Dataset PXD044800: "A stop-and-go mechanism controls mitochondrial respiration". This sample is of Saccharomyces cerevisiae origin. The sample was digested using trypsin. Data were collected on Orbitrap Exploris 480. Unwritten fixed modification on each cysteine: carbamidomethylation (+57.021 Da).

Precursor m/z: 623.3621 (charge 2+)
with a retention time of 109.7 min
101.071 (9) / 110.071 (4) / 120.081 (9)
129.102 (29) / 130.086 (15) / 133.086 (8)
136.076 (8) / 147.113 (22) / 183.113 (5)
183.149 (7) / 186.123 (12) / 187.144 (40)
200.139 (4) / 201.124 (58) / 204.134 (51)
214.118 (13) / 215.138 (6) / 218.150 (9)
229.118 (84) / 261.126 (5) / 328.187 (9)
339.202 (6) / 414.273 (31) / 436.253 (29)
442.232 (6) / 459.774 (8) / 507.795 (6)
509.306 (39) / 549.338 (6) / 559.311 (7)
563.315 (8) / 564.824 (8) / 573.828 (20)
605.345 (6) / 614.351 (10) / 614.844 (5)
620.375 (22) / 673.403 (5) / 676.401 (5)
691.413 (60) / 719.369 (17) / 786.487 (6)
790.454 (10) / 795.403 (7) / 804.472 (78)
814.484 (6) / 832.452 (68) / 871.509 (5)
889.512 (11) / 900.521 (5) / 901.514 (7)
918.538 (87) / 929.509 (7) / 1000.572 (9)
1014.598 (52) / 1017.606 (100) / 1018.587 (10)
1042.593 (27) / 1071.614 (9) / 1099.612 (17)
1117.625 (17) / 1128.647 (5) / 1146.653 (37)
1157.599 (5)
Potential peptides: no peptide assigned
Neutral mass: 1244.710 Da